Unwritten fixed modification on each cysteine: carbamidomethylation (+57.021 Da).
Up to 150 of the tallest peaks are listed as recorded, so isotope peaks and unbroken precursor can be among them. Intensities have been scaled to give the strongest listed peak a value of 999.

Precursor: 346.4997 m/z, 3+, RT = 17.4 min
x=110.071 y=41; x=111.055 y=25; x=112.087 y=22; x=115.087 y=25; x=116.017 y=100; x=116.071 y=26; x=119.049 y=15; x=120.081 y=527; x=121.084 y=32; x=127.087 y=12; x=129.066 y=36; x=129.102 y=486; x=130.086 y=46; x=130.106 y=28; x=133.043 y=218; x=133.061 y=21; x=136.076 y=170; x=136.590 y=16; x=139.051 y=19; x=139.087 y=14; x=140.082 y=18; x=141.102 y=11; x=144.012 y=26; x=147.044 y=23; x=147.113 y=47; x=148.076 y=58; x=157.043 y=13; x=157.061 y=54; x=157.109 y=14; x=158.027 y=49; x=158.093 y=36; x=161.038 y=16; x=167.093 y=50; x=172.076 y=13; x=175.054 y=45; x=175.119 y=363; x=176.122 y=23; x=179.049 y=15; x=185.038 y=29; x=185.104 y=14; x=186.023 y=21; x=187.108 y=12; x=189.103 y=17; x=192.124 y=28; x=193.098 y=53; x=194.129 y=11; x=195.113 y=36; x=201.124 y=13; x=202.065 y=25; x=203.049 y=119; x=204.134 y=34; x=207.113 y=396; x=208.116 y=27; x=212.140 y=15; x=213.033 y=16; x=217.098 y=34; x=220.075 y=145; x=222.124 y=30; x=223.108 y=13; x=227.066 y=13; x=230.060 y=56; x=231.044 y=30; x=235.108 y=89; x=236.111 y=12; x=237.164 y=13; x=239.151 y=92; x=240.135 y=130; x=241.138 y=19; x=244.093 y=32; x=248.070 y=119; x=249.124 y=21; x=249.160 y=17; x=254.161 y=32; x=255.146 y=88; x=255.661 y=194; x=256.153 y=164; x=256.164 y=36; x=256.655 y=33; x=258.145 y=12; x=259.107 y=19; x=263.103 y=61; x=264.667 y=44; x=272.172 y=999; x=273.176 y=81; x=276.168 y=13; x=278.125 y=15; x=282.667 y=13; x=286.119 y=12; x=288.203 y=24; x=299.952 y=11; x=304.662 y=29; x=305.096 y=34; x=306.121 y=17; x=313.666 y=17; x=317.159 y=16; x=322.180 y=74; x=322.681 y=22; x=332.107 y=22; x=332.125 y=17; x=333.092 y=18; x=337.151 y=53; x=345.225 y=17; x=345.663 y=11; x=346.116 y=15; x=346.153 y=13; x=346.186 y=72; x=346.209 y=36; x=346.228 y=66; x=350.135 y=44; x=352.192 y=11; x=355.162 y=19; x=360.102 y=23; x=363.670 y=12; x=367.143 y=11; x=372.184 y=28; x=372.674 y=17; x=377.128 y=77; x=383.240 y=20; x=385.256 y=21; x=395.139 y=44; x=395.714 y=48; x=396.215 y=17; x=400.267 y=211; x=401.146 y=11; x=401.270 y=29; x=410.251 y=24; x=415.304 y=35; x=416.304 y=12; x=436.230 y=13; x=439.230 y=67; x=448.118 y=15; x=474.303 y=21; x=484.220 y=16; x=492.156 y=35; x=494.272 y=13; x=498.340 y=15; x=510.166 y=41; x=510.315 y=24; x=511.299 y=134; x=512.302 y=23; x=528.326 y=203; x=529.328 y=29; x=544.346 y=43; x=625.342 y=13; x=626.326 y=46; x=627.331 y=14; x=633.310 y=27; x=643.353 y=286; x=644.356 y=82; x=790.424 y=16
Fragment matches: 272.172 -> y2; 120.081 -> imm. F; 207.113 -> internal SF-CO; 175.119 -> y1; 643.353 -> y5; 133.043 -> a1; 400.267 -> y3; 528.326 -> y4; 256.153 -> y4-NH3^2+; 220.075 -> a2; 511.299 -> y4-NH3; 248.070 -> b2; 235.108 -> internal SF; 255.146 -> y2-NH3; 644.356 -> y5 M+1; 273.176 -> y2 M+1; 377.128 -> b3-H2O; 322.180 -> y5^2+; 439.230 -> y7^2+; 263.103 -> internal FN(+0.98); 230.060 -> b2-H2O; 395.714 -> y6^2+; 626.326 -> y5-NH3; 264.667 -> y4^2+; 395.139 -> b3; 350.135 -> internal SFN(+0.98); 510.166 -> b4; 158.093 -> y1-NH3; 492.156 -> b4-H2O; 217.098 -> internal SF-H2O; 256.655 -> y4-NH3^2+ M+1; 244.093 -> internal N(+0.98)Q; 121.084 -> imm. F M+1; 254.161 -> y2-H2O; 401.270 -> y3 M+1; 529.328 -> y4 M+1; 192.124 -> y3-NH3^2+; 208.116 -> internal SF-CO M+1; 510.315 -> y4-H2O; 512.302 -> y4-NH3 M+1; 176.122 -> y1 M+1; 112.087 -> imm. R-NH3; 322.681 -> y5^2+ M+1; 383.240 -> y3-NH3; 332.125 -> internal SFN(+0.98)-H2O; 396.215 -> y6^2+ M+1; 313.666 -> y5-NH3^2+; 136.590 -> y2^2+; 790.424 -> y6; 157.109 -> y1-H2O; 627.331 -> y5-NH3 M+1; 236.111 -> internal SF M+1; 367.143 -> a3
Candidate sequences: {"CSFN(+0.98)QKPR": "99%"}
Calculated mass: 1036.4760 Da
Mass error: +1.2 ppm
Matched intensity: 61%
Protein: FXYD domain-containing ion transport regulator 6 (FXYD6, Q9H0Q3)
Position in protein: 63-70
Taxon: Homo sapiens
Observed mass: 1036.477 Da
Order not fixed by the main ion series: none

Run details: The sample originates from Homo sapiens. Sample conditions: clinical group: histologically normal; time: adult; material: frontal cortex; extract: SDS-PAGE gel protein fractionation; method: gel fractionation, LTQ Orbitrap Elite; fraction: 23. Digestion: trypsin. Fragmentation type: HCD.